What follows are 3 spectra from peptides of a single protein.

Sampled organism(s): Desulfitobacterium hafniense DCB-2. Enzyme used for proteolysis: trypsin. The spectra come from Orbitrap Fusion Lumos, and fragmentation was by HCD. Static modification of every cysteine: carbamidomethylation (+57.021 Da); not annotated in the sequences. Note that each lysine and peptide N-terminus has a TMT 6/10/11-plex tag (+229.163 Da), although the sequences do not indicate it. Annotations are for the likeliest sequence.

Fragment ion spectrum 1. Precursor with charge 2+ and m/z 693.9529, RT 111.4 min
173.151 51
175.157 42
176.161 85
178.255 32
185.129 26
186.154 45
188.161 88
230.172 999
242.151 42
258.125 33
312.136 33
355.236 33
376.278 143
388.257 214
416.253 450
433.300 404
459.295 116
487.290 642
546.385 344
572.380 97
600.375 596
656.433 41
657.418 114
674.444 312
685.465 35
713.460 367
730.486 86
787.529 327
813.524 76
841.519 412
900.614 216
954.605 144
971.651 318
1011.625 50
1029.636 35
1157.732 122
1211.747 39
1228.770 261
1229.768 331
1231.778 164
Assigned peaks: [(376.278, "y1 +K"), (433.300, "y2 +G"), (546.385, "y3 +L"), (674.444, "y4 +Q"), (787.529, "y5 +L"), (900.614, "y6 +L"), (971.651, "y7 +A"), (416.253, "b1 +W"), (487.290, "b2 +A"), (600.375, "b3 +L"), (713.460, "b4 +L"), (841.519, "b5 +Q"), (954.605, "b6 +L"), (1011.625, "b7 +G"), (656.433, "y4-H2O"), (657.418, "y4-NH3"), (388.257, "a1"), (459.295, "a2"), (572.380, "a3"), (685.465, "a4"), (813.524, "a5"), (185.129, "internal-AL"), (242.151, "internal-LQ"), (355.236, "internal-LLQ"), (230.172, "intact tag")]
Interpretation: WALLQLGK
Confidence: confident

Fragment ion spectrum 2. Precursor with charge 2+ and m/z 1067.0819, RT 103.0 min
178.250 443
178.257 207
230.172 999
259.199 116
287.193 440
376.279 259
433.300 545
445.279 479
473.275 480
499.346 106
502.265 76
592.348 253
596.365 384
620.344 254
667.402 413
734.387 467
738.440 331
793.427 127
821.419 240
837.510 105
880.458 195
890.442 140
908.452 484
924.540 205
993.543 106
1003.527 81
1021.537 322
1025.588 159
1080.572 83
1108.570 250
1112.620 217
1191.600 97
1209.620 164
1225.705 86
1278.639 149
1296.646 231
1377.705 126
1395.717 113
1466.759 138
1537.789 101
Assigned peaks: [(376.279, "y1 +K"), (433.300, "y2 +G"), (596.365, "y3 +Y"), (667.402, "y4 +A"), (738.440, "y5 +A"), (837.510, "y6 +V"), (924.540, "y7 +S"), (1025.588, "y8 +T"), (1112.620, "y9 +S"), (1225.705, "y10 +L"), (287.193, "b1 +G"), (473.275, "b2 +W"), (620.344, "b3 +F"), (734.387, "b4 +N"), (821.419, "b5 +S"), (908.452, "b6 +S"), (1021.537, "b7 +L"), (1108.570, "b8 +S"), (1209.620, "b9 +T"), (1296.646, "b10 +S"), (1395.717, "b11 +V"), (1466.759, "b12 +A"), (1537.789, "b13 +A"), (890.442, "b6-H2O"), (1003.527, "b7-H2O"), (1191.600, "b9-H2O"), (1278.639, "b10-H2O"), (1377.705, "b11-H2O"), (259.199, "a1"), (445.279, "a2"), (592.348, "a3"), (793.427, "a5"), (880.458, "a6"), (993.543, "a7"), (1080.572, "a8"), (230.172, "intact tag")]
Interpretation: GWFNSSLSTSVAAYGK
Confidence: confident

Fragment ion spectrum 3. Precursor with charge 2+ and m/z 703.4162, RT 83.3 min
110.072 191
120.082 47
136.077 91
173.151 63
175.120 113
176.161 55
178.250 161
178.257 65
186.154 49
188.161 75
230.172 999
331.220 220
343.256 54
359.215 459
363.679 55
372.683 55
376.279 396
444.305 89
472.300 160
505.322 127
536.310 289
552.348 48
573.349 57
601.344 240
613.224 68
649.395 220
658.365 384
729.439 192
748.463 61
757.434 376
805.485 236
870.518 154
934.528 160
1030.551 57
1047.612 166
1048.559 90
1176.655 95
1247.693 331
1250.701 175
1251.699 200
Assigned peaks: [(376.279, "y1 +K"), (536.310, "y2 +C"), (649.395, "y3 +I"), (748.463, "y4 +V"), (805.485, "y5 +G"), (934.528, "y6 +E"), (1047.612, "y7 +L"), (359.215, "b1 +E"), (472.300, "b2 +L"), (601.344, "b3 +E"), (658.365, "b4 +G"), (757.434, "b5 +V"), (870.518, "b6 +I"), (1030.551, "b7 +C"), (331.220, "a1"), (444.305, "a2"), (573.349, "a3"), (729.439, "a5"), (230.172, "intact tag")]
Interpretation: ELEGVICK
Confidence: confident

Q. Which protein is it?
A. Isoleucine--tRNA ligase (ileS, B8FT35).

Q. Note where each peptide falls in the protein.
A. ELEGVICK (291-298), GWFNSSLSTSVAAYGK (560-575), WALLQLGK (679-686).

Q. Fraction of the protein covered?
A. Out of 922 residues, 32; that is 3%.